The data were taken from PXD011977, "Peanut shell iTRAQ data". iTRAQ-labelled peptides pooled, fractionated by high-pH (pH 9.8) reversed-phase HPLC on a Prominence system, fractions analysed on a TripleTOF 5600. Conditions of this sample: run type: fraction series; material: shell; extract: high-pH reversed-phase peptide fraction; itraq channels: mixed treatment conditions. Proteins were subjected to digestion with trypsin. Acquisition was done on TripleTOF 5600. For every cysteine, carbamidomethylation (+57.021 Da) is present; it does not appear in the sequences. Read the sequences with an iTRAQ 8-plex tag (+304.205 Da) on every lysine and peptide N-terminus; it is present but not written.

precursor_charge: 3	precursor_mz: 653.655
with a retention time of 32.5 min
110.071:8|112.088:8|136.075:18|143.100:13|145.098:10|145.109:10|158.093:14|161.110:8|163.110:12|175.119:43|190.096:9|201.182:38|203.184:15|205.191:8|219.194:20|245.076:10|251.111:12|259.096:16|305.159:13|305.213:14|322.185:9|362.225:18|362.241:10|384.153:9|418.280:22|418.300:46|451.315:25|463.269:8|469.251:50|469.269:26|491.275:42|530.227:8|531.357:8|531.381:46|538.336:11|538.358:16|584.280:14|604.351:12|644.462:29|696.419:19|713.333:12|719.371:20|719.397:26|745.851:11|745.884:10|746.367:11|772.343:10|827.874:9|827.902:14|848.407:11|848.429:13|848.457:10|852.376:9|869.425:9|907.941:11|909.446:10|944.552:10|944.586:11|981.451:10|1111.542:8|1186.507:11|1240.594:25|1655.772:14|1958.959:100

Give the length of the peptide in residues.
Its length is 13 residues.

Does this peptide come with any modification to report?
Nope.

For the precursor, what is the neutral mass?
From (m/z − 1.00728) × 3 we get 1957.943 Da.

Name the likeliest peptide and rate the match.
GELDELEREDFFR (99%)

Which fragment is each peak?
| m/z | ion |
|---|---|
| 1958.96 | precursor |
| 469.25 | y3 |
| 175.12 | y1 |
| 491.28 | b2 |
| 719.40 | b4 |
| 1240.59 | y9 |
| 584.28 | y4 |
| 158.09 | y1-NH3 |
| 305.21 | tag ion |
| 848.43 | b5 |
| 305.16 | y2-NH3 |
| 713.33 | y5 |
| 604.35 | b3 |
| 981.45 | y7-NH3 |
| 869.43 | y6 |
| 322.19 | y2 |
| 112.09 | imm R-NH3 |
| 1111.54 | y8 |

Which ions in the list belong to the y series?
y1, y2, y3, y4, y5, y6, y8 and y9.

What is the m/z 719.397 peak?
Peak at m/z 719.397, assigned b4: the first 4 residues (GELD), charge 1+.

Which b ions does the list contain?
b2, b3, b4 and b5.